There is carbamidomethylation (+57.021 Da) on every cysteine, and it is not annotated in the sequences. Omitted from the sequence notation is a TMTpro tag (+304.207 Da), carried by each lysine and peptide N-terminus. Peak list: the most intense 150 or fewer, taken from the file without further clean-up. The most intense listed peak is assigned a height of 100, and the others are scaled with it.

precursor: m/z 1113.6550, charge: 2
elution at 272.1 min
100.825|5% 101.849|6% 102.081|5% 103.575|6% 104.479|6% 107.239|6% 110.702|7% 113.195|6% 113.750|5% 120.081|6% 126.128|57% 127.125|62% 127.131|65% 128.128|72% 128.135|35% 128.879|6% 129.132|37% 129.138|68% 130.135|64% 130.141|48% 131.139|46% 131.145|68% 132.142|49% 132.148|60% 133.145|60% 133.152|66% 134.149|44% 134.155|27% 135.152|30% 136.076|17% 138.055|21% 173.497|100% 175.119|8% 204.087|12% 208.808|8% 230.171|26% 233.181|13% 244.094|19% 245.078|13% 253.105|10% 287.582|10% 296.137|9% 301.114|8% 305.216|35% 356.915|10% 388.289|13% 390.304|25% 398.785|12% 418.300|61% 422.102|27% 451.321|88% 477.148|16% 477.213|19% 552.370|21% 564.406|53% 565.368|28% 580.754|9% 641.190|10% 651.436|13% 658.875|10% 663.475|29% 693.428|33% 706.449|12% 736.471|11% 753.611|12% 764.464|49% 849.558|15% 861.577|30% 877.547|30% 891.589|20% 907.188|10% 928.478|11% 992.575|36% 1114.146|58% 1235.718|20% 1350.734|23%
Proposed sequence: IFQALNGATDEVVLK (prob. 99%)
Theoretical neutral mass: 2225.2917 Da | Explained intensity: 68% | Backbone bonds with an ion: 10 of 14 | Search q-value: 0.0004 | Protein: Procollagen-lysine,2-oxoglutarate 5-dioxygenase 2 (Plod2, Q9R0B9) | Location: 218-232 | Observed mass: 2225.295 Da
Peaks accounted for: 120.081 imm(F) | 126.128 tag reporter | 127.125 tag reporter | 127.131 tag reporter | 128.128 tag reporter | 128.135 tag reporter | 129.132 tag reporter | 129.138 tag reporter | 130.135 tag reporter | 130.141 tag reporter | 131.139 tag reporter | 131.145 tag reporter | 132.142 tag reporter | 132.148 tag reporter | 133.145 tag reporter | 133.152 tag reporter | 134.149 tag reporter | 134.155 tag reporter | 135.152 tag reporter | 305.216 intact tag | 390.304 a1+ | 418.300 b1+ | 451.321 y1+ | 564.406 y2+ | 565.368 b2+ | 663.475 y3+ | 693.428 b3+ | 736.471 a4+ | 764.464 b4+ | 849.558 a5+ | 877.547 b5+ | 891.589 y5+ | 1235.718 y9+

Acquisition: Organism of origin: Mus musculus. The protease here was trypsin. The peptide ions were fragmented by HCD; the mass spectrometer was Orbitrap Fusion.